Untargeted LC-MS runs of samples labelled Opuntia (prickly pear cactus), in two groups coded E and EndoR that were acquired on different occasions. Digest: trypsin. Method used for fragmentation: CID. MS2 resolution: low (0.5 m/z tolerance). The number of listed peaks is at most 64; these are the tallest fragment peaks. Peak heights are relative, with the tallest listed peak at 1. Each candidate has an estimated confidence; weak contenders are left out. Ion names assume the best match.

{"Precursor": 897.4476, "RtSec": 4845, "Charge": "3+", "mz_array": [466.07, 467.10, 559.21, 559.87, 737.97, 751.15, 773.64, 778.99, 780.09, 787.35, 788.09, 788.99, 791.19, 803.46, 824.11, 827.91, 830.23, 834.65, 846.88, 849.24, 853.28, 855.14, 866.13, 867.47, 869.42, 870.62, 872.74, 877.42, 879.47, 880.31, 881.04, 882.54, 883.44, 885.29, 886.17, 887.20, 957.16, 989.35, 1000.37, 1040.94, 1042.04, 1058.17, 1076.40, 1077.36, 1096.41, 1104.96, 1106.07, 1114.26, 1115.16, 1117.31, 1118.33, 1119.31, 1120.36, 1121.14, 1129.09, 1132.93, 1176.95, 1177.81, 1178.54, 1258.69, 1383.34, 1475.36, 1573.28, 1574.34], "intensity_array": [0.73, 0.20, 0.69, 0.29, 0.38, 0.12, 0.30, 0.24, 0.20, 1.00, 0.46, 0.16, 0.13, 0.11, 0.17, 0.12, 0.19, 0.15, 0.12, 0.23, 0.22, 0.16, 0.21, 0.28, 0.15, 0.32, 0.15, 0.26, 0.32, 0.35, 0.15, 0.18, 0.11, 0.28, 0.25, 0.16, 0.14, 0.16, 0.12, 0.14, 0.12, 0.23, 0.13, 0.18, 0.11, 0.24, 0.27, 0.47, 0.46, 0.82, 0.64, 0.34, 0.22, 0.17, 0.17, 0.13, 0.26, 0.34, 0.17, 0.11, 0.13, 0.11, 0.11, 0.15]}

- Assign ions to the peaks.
  559.21 y9 2+ or b10 2+
737.97 b13 2+
787.35 y13 2+ or b14 2+
855.14 a8
1040.94 y18 2+
1076.40 y19 2+
1117.31 y9 or b10
1132.93 y20 2+
1176.95 b21 2+
1258.69 b22 2+

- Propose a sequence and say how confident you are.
  #1 DFYIAGESYAGHYVPQLSQLIYR: 99%